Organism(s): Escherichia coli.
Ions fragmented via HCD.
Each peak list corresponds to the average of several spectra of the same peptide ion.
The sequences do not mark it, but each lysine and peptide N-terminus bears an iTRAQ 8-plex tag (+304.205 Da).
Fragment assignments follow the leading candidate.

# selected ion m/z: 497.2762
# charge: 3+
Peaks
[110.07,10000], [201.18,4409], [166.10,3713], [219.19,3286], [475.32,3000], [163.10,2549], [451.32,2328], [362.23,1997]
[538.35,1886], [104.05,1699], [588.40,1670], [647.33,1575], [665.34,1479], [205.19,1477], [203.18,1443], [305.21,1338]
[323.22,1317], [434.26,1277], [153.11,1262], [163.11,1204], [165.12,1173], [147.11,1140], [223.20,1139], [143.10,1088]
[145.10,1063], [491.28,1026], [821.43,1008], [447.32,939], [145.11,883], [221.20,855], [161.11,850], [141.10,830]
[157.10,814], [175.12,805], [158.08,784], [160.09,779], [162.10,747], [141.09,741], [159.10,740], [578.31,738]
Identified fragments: immonium M (104.05), tag ion (305.21), b1 (434.26), y1 (451.32), b2 (491.28), y2 (538.35), b3 (578.31), b4-H2O (647.33), b4 (665.34), b6 (821.43)
Plausible peptides:
1. EGSSVGMSK (99%)
Chemical formula: C48[13C]14H108N16[15N]2O21S; Calculated mass: 1488.8068 Da; Source protein: D-alanine--D-alanine ligase B (ddlB, P07862); Protein's organism: Escherichia coli; Order not shown by the fragments: V5-G6